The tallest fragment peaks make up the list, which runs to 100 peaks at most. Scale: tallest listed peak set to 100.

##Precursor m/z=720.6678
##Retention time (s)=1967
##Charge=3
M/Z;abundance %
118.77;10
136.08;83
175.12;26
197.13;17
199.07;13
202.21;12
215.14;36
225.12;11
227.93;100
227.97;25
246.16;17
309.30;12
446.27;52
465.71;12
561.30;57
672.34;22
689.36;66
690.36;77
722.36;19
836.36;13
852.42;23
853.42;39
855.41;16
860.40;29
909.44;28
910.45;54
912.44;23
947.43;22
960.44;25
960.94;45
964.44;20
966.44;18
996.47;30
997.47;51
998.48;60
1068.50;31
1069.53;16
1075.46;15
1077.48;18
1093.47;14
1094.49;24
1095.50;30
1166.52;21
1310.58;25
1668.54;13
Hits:
1. ELEDRYASEASGYQDSIAR, probability 99%
Precursor mass error: +2.3 ppm | Backbone bonds with an ion: 10 of 18 | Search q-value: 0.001 | Measured neutral mass: 2158.982 Da | Order not shown by the fragments: E1-S8, S16-I17
What each peak is: 175.12 (y_1 +R), 246.16 (y_2 +A), 446.27 (y_4 +SI), 561.30 (y_5 +D), 689.36 (y_6 +Q), 852.42 (y_7 +Y), 909.44 (y_8 +G), 996.47 (y_9 +S), 964.44 (b_8), 1093.47 (b_9 +E), 672.34 (y_6-NH3), 225.12 (b_2-H2O), 1075.46 (b_9-H2O), 215.14 (a_2), 136.08 (imm(Y))

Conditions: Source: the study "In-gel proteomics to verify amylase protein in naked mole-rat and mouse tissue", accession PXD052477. The study covers Mus musculus and Heterocephalus glaber. Sample details: extract: in-gel tryptic digest. enzyme=trypsin. Run on Orbitrap Exploris 480, fragmented with HCD.